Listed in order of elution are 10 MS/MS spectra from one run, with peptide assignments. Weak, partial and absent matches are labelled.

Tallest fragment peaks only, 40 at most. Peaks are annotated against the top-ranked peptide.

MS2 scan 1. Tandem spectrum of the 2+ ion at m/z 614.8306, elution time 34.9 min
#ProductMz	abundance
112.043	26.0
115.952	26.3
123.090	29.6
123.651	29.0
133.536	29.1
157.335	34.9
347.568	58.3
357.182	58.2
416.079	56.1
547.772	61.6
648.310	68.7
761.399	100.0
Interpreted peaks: 357.182 (b4)
Sequence: LDAGIQDLQQK
Conf.: unlikely

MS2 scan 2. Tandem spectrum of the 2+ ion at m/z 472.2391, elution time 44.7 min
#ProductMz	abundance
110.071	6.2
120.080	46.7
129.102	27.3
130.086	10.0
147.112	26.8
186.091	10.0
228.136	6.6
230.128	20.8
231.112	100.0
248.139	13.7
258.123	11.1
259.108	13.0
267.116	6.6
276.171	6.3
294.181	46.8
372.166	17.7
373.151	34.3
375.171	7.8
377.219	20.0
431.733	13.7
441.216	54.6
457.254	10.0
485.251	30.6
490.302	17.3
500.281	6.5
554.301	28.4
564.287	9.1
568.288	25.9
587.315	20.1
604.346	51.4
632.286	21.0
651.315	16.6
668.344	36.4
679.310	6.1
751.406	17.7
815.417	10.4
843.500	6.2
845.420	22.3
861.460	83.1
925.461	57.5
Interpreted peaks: 147.112 (y1 +K), 294.181 (y2 +F), 441.216 (y3 +M(+15.99)), 554.301 (y4 +L), 668.344 (y5 +N), 815.417 (y6 +F), 129.102 (y1-H2O), 130.086 (y1-NH3), 276.171 (y2-H2O), 377.219 (y3-CH4SO), 490.302 (y4-CH4SO), 604.346 (y5-CH4SO), 651.315 (y5-NH3), 258.123 (b2-H2O), 259.108 (b2-NH3), 372.166 (b3-H2O), 373.151 (b3-NH3), 485.251 (b4-H2O), 632.286 (b5-H2O), 248.139 (a2), 228.136 (internal NL), 375.171 (internal NLM(+15.99)), 120.080 (imm(F))
Sequence: QFNLM(+15.99)FK
Conf.: confident
Calculated monoisotopic mass: 942.4633 Da; Precursor mass error: +0.3 ppm; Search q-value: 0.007; Protein match: Glycine--tRNA ligase (glyQS, P67034); Species: Staphylococcus aureus

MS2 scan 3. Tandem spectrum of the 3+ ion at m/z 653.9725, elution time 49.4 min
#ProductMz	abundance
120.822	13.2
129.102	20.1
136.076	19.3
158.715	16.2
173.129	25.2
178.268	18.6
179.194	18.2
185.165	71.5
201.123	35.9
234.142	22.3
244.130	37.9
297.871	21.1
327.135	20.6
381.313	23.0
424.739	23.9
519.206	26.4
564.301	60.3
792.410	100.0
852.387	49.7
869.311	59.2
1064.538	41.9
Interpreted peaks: 564.301 (y6), 792.410 (y8 +DI), 869.311 (b6), 129.102 (y1-H2O), 519.206 (b8-H2O++), 136.076 (imm(Y))
Sequence: M(+15.99)EEHYYVSIDIGSSSVK
Conf.: possible

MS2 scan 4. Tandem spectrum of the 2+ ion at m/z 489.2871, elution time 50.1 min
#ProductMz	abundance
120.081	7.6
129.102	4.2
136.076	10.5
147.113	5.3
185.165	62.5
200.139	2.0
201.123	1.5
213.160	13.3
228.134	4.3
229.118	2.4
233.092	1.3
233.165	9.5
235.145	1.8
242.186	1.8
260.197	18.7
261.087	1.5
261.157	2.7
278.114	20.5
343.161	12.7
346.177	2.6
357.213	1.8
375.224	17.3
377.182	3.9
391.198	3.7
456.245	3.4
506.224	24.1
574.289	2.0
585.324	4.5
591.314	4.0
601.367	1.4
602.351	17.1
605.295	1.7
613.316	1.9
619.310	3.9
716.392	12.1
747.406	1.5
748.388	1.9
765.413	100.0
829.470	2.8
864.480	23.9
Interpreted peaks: 147.113 (y1 +K), 260.197 (y2 +L), 375.224 (y3 +D), 602.351 (y5 +NI), 765.413 (y6 +Y), 864.480 (y7 +V), 213.160 (b2 +LV), 129.102 (y1-H2O), 242.186 (y2-H2O), 357.213 (y3-H2O), 585.324 (y5-NH3), 747.406 (y6-H2O), 748.388 (y6-NH3), 185.165 (a2), 200.139 (internal NI-CO), 201.123 (internal ID-CO), 228.134 (internal NI), 229.118 (internal ID), 278.114 (internal YN), 343.161 (internal NID), 377.182 (internal VYN), 391.198 (internal YNI), 456.245 (internal NIDL), 506.224 (internal YNID), 136.076 (imm(Y))
Sequence: LVYNIDLK
Conf.: confident
Calculated monoisotopic mass: 976.5593 Da; Precursor mass error: +0.3 ppm; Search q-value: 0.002

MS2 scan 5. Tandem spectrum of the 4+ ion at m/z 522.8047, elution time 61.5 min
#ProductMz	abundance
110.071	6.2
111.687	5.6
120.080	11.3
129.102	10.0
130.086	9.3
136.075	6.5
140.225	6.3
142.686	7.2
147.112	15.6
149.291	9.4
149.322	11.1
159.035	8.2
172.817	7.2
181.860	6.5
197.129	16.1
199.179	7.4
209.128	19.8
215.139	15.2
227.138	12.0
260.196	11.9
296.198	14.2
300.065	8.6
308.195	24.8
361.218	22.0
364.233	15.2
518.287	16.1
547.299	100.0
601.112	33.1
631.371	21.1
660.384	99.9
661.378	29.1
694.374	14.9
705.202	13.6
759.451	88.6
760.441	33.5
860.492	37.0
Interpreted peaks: none
Sequence: unidentified

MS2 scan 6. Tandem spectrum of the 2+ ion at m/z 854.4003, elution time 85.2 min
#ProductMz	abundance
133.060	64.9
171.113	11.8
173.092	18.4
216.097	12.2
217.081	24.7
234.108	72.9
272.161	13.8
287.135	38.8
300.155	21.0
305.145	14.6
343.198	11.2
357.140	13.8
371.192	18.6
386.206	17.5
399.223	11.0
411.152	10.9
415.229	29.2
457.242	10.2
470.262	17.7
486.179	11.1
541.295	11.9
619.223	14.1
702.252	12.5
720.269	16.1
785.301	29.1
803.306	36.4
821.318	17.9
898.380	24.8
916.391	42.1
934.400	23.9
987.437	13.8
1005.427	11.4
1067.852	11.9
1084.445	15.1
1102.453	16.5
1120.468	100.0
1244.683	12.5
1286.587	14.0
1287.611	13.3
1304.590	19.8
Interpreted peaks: none
Sequence: unassigned

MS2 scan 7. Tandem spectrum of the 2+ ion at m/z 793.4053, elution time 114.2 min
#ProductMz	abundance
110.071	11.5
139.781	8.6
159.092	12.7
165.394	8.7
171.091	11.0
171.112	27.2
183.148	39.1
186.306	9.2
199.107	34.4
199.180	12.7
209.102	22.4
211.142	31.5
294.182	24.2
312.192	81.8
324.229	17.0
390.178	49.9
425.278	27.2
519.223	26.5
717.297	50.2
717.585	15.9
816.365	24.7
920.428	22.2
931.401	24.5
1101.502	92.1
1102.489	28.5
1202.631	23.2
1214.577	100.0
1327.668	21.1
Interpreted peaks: none
Sequence: not identified

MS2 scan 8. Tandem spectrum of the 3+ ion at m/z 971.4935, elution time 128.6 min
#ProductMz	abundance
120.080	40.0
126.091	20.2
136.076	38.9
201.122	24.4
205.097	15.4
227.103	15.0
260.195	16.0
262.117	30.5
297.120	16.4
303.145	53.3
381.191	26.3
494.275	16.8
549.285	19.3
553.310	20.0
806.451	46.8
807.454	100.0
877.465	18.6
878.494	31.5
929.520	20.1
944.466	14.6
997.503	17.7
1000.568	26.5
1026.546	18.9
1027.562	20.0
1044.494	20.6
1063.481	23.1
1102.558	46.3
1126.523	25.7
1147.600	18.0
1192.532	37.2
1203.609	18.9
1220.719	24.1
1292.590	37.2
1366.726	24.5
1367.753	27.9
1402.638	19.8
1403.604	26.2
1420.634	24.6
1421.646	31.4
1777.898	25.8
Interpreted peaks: none
Sequence: not identified

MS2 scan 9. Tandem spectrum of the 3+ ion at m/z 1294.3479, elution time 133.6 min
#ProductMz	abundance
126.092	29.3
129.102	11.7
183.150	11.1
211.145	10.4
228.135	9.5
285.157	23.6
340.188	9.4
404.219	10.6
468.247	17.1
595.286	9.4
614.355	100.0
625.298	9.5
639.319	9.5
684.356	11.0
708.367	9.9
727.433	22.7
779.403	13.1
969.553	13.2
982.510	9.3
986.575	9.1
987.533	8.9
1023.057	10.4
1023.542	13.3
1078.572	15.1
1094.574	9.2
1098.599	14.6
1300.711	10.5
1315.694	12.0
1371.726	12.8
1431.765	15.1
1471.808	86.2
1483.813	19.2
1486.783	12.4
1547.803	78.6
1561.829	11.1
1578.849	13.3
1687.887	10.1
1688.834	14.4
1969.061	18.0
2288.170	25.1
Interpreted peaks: none
Sequence: no reliable match

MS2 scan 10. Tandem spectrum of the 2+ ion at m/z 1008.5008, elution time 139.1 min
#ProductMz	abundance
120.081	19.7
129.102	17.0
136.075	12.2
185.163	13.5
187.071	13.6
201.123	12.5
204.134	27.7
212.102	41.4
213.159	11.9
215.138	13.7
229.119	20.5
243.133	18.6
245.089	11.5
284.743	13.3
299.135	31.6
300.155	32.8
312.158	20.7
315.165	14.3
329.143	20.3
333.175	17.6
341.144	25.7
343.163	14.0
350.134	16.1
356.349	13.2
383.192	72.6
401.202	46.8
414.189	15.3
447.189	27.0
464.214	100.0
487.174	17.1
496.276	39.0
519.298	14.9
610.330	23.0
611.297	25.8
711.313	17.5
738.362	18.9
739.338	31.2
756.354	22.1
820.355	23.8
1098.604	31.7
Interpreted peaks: none
Sequence: unknown

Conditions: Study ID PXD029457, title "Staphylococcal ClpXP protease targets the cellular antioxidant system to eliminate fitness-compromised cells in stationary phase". This one is from Staphylococcus aureus. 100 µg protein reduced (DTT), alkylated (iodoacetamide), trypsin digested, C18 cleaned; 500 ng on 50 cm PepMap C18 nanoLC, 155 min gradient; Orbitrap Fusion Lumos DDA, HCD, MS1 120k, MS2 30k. Protein digestion was performed with trypsin. Tandem mass spectra were obtained on Orbitrap Fusion Lumos.